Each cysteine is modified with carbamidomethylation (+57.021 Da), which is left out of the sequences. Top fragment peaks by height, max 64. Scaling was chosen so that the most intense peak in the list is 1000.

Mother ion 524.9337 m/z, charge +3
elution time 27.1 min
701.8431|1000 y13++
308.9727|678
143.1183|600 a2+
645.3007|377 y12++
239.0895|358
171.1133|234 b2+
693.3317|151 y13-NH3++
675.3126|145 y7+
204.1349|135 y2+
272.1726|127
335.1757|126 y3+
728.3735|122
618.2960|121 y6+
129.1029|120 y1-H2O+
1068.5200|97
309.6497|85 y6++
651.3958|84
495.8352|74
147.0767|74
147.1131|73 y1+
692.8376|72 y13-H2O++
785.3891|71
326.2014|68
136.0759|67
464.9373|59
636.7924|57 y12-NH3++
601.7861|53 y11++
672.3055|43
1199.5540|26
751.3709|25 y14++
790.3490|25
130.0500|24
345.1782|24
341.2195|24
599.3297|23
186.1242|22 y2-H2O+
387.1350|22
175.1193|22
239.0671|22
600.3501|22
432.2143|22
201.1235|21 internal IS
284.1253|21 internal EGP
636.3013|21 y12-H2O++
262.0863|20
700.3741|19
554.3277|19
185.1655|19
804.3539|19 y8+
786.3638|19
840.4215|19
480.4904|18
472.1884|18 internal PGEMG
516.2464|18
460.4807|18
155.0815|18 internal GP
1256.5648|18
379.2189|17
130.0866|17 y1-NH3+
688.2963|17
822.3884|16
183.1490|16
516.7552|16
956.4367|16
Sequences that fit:
- AVISRNQEGPGEMGK, probability 0.99
Calculated monoisotopic mass: 1571.7726 Da
Precursor error: +4.2 ppm
Intensity explained: 59%
Cleavages seen: 10 of 14
From protein: Polypeptide N-acetylgalactosaminyltransferase 13 (GALNT13, Q8IUC8)
Position in protein: 48-62
Neutral mass: 1571.779 Da

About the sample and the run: Sample organism: Homo sapiens. The proteins underwent trypsin digestion. The experiment used HCD for fragmentation.